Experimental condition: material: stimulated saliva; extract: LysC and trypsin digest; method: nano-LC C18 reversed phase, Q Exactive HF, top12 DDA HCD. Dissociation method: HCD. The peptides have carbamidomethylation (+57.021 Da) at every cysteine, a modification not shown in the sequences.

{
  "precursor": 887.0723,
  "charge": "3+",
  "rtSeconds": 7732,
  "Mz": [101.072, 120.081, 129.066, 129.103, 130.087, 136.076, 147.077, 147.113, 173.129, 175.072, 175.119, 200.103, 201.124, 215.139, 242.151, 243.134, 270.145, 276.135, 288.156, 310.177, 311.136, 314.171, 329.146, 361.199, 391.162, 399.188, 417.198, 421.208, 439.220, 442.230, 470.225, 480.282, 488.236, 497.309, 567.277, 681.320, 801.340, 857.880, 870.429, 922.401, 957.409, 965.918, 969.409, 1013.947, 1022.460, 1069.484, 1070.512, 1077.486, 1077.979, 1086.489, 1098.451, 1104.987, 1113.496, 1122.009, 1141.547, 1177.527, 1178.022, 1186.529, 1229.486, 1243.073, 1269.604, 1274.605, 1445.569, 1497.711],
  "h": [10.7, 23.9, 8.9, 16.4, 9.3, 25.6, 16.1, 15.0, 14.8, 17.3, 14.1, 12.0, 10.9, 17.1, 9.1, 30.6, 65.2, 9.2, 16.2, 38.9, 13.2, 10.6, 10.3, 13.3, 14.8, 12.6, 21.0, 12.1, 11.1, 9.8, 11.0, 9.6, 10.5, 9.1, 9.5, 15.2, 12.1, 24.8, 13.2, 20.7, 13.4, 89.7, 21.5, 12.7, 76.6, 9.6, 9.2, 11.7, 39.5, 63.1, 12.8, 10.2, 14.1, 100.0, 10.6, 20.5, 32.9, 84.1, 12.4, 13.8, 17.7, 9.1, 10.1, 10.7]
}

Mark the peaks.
{"y1 +K": 147.113, "y2 +Y": 310.177, "y3 +E": 439.220, "y4 +Q": 567.277, "y5 +N": 681.320, "y7 +CQ": 969.409, "y8 +E": 1098.451, "y9 +M": 1229.486, "y11 +SE": 1445.569, "y12(2+) +R": 801.340, "y13(2+) +L": 857.880, "y14(2+) +E": 922.401, "y15(2+) +S": 965.918, "y16(2+) +L": 1022.460, "y17(2+) +Q": 1086.489, "y18(2+) +A": 1122.009, "y19(2+) +E": 1186.529, "y20(2+) +I": 1243.073, "b2 +SS": 175.072, "b3 +I": 288.156, "b4 +E": 417.198, "b5 +A": 488.236, "y1-H2O": 129.103, "y1-NH3": 130.087, "y3-H2O": 421.208, "y15-NH3(2+)": 957.409, "y16-NH3(2+)": 1013.947, "y17-H2O(2+)": 1077.486, "y17-NH3(2+)": 1077.979, "y18-NH3(2+)": 1113.496, "y19-H2O(2+)": 1177.527, "y19-NH3(2+)": 1178.022, "b3-H2O": 270.145, "b4-H2O": 399.188, "b5-H2O": 470.225, "a2": 147.077, "int. SI-CO": 173.129, "int. AQ": 200.103, "int. SI": 201.124, "int. IE-CO": 215.139, "int. QL": 242.151, "int. IE": 243.134, "int. EAQ-H2O": 311.136, "int. IEA": 314.171, "int. EAQ": 329.146, "int. IEAQ": 442.230, "immonium Q": 101.072, "immonium Y": 136.076}

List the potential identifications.
SSIEAQLSELRSEMECQNQEYK (high)

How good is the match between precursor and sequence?
The m/z calculates to 887.0707, so the error is +1.9 ppm.